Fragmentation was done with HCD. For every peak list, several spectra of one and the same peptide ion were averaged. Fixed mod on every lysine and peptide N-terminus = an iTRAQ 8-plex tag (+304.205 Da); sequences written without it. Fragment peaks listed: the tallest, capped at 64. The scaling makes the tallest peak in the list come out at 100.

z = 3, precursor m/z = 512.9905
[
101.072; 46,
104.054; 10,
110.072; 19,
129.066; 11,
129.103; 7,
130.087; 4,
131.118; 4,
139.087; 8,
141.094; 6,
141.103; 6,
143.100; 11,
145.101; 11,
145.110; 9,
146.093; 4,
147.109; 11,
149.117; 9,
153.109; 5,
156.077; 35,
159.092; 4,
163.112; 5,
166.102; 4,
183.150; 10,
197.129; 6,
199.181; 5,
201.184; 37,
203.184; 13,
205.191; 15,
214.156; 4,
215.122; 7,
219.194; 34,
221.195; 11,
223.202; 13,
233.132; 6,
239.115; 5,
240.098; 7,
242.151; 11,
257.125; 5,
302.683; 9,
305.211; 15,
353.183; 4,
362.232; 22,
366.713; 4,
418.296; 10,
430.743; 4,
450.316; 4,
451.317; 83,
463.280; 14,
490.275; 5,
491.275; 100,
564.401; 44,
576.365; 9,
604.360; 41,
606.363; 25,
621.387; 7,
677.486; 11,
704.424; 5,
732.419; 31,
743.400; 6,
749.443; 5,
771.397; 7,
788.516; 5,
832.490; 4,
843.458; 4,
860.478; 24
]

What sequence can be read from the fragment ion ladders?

The neutral mass calculated from the precursor m/z 512.9905 and charge 3+ is 1535.950 Da.

We read the y series from the C-terminus, starting from water plus a proton (19.018):
y1 451.317: +432.299 = K(+304.21)
y2 564.401: +113.084 = L/I
y3 677.486: +113.085 = L/I
Delta (MH+ - last y): 859.47 = residues not identified by this step

The b series goes from the N-terminus, and its starting value is a proton (1.007):
b1 362.232: +361.225 = G with the terminal +304.21
b2 491.275: +129.043 = E
b3 604.360: +113.085 = L/I
b4 732.419: +128.059 = Q
b5 860.478: +128.059 = Q
What remains between the final b ion and the whole peptide (MH+, less water)? 658.47 = residues not identified by this step

Sequence matched: GELQQLIK (theoretical mass 1535.950 Da). The mass differences alone cannot distinguish L from I.

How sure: 99%
Peak labels: [(101.072, "Q immonium"), (214.156, "int(LQ-28)"), (242.151, "int(LQ)"), (257.125, "int(QQ)"), (305.211, "tag ion"), (362.232, "b1"), (451.317, "y1"), (463.280, "a2"), (491.275, "b2"), (564.401, "y2"), (576.365, "a3"), (604.360, "b3"), (677.486, "y3"), (704.424, "a4"), (732.419, "b4"), (788.516, "y4-17"), (832.490, "a5"), (843.458, "b5-17"), (860.478, "b5")]